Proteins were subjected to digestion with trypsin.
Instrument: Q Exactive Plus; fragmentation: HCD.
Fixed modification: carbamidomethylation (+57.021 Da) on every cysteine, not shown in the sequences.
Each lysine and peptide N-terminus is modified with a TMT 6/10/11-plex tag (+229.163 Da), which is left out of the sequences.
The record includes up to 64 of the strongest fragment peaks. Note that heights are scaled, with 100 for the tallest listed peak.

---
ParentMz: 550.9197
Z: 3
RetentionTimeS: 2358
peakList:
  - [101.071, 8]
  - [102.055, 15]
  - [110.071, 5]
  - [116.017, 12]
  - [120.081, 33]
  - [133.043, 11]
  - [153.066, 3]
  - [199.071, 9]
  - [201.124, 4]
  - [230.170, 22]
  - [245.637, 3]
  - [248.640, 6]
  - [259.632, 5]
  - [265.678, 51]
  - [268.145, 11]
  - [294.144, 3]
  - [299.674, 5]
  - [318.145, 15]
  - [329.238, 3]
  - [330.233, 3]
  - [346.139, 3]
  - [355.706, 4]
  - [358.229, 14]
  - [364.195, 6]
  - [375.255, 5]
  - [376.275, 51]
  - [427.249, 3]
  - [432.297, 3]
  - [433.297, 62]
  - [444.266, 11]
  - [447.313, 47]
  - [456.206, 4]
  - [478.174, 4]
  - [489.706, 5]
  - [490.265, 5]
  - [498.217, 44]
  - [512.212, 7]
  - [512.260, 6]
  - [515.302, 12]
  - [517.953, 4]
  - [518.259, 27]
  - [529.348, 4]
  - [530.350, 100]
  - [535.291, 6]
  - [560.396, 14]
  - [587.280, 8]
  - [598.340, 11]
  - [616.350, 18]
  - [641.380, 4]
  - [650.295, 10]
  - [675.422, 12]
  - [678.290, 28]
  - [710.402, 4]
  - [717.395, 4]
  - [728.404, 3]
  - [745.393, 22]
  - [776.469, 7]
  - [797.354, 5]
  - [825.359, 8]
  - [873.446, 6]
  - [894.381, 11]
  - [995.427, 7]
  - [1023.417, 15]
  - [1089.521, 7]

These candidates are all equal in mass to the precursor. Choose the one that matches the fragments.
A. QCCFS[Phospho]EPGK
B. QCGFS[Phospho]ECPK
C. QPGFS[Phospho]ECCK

Option A.

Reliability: 0.99
Labelled peaks: {"101.07": "imm Q", "102.06": "imm E", "120.08": "imm F", "133.04": "imm C(cam)", "230.17": "whole tag", "265.68": "y3++", "330.23": "a1", "358.23": "b1", "376.28": "y1", "433.30": "y2", "490.27": "a2", "518.26": "b2", "530.35": "y3", "641.38": "y4-H2O", "650.30": "a3", "678.29": "b3", "825.36": "b4", "894.38": "b5-H3PO4", "1023.42": "b6-H3PO4"}
Another precursor seems to contribute: VDATEQTDLAK [z=3] - b2 444.27, y2 447.31, b3 515.30, y3 560.40, b4 616.35, y4 675.42, b5 745.39, y5 776.47, b6 873.45, b8 1089.52